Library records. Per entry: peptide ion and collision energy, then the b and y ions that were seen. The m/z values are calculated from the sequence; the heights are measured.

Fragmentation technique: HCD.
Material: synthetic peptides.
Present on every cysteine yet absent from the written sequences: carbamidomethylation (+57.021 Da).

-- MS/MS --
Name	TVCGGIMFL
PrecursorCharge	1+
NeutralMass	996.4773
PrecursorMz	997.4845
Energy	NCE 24
m/z, 相対強度, 帰属
475.20, 14, b5
588.28, 56, b6
637.34, 13, y6
719.32, 60, b7
797.37, 45, y7
866.39, 100, b8

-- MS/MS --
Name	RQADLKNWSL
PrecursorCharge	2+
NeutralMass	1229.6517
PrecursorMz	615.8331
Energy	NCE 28
m/z, 相対強度, 帰属
132.10, 3, y1
219.13, 16, y2
285.17, 5, b2
356.20, 7, b3
356.71, 7, b6++
405.21, 44, y3
413.73, 26, b7++
471.23, 85, b4
506.77, 94, b8++
519.26, 11, y4
550.29, 56, b9++
584.32, 58, b5
647.35, 10, y5
712.41, 100, b6
760.44, 22, y6
826.45, 76, b7
946.50, 2, y8
1012.53, 9, b8
1074.56, 2, y9

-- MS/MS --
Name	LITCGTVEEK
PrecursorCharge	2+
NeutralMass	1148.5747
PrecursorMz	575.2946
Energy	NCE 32
m/z, 相対強度, 帰属
147.11, 4, y1
227.18, 23, b2
276.16, 8, y2
328.22, 4, b3
405.20, 8, y3
411.69, 6, y7++
462.21, 10, y8++
504.27, 6, y4
605.31, 4, y5
662.34, 30, y6
822.37, 23, y7
923.41, 100, y8
1036.50, 7, y9

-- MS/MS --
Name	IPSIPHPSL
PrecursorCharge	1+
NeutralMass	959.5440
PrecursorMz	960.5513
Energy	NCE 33
m/z, 相対強度, 帰属
211.14, 7, b2
219.13, 2, y2
298.18, 27, b3
316.19, 90, y3
411.26, 11, b4
453.25, 12, y4
508.31, 3, b5
550.30, 100, y5
645.37, 47, b6
663.38, 9, y6
750.41, 7, y7
829.46, 4, b8
847.47, 22, y8